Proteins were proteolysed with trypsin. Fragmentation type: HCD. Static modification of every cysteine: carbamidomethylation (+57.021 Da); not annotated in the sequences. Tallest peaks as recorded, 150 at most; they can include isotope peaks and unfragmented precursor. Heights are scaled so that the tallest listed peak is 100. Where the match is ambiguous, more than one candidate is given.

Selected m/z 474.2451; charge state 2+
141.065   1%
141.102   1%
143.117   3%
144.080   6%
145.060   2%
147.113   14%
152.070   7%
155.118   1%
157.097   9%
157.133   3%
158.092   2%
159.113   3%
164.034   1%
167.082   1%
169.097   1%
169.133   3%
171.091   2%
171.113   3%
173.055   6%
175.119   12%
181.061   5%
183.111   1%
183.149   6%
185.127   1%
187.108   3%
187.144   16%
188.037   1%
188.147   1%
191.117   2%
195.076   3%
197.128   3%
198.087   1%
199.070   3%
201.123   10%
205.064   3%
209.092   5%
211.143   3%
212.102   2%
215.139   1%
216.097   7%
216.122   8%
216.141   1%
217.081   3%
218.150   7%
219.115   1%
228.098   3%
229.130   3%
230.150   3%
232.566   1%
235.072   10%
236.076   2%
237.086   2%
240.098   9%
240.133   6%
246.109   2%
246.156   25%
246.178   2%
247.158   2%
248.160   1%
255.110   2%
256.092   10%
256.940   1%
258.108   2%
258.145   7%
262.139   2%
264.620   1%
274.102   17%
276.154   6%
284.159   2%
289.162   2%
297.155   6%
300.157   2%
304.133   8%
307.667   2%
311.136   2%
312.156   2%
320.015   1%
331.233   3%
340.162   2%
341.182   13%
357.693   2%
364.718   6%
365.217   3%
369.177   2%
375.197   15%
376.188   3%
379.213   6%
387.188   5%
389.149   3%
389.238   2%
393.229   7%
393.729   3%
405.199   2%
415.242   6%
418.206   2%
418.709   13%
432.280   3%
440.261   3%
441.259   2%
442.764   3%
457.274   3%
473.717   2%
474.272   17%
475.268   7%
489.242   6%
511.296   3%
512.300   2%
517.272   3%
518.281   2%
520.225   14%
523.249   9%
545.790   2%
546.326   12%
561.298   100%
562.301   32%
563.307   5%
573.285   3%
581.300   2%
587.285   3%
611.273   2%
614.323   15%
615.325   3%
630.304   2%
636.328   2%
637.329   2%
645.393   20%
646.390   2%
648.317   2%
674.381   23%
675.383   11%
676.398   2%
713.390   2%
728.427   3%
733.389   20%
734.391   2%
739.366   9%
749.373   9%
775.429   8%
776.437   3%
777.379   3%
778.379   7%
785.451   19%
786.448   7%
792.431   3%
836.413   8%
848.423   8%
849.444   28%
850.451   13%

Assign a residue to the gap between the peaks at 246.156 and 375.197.
The gap is 129.041, which matches glutamate (E), residue mass 129.043.

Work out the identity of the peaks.
y_1 +R 175.119
y_2 +A 246.156
y_3 +E 375.197
y_5 +SV 561.298
y_6 +L 674.381
y_7 +T 775.429
b_2 +GD 173.055
b_3 +T 274.102
b_4 +L 387.188
b_6 +SV 573.285
y_1-NH3 158.092
y_2-NH3 229.130
y_7-H2O++ 379.213
b_3-H2O 256.092
b_4-H2O 369.177
a_2 145.060
a_3 246.109
VEA internal 300.157
y_2 M+1 247.158
y_5 M+1 562.301
y_5 M+2 563.307
y_6 M+1 675.383
y_7 M+1 776.437

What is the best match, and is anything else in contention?
GDTLSVEAR
Match probability: 0.99

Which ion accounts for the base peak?
You are looking at y_5 at m/z 561.298, which corresponds to the last 5 residues (SVEAR), charge 1+.

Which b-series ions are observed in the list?
b2, b3, b4 and b6.